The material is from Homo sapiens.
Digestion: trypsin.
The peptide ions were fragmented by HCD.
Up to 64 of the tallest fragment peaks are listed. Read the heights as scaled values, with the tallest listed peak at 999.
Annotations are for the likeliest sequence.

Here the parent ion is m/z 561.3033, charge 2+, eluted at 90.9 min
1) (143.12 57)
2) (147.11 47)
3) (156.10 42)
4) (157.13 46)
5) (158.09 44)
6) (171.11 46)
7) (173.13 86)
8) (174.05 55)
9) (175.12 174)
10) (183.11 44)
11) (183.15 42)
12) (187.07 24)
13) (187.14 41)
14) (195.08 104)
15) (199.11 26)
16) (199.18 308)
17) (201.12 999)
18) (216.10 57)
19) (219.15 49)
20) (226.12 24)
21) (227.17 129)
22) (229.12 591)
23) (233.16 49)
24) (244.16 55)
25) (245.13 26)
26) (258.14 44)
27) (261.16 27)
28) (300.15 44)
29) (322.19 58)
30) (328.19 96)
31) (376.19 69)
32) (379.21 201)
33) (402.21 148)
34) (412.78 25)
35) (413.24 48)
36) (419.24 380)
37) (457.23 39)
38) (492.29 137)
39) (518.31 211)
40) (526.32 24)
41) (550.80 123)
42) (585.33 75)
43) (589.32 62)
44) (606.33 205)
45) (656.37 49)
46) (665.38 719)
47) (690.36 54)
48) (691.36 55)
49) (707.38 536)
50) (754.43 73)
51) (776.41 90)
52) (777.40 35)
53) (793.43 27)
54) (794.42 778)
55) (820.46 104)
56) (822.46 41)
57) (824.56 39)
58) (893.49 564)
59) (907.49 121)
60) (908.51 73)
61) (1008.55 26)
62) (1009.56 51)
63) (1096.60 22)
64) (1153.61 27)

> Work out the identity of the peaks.
175.12 (y1), 322.19 (y2), 419.24 (y3), 518.31 (y4), 665.38 (y5), 794.42 (y6), 893.49 (y7), 229.12 (b2), 328.19 (b3), 457.23 (b4), 158.09 (y1-17), 402.21 (y3-17), 777.40 (y6-17), 201.12 (a2), 245.13 (int(PF)), 376.19 (int(VQ[+0.9840]F))

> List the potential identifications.
DIVQ[+0.9840]FVPFR
How sure: confident, 99%

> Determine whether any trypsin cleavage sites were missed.
It has none.

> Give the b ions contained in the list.
b2, b3 and b4.

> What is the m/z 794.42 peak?
At m/z 794.42 the ion is y6, which denotes the last 6 residues (QFVPFR), charge 1+.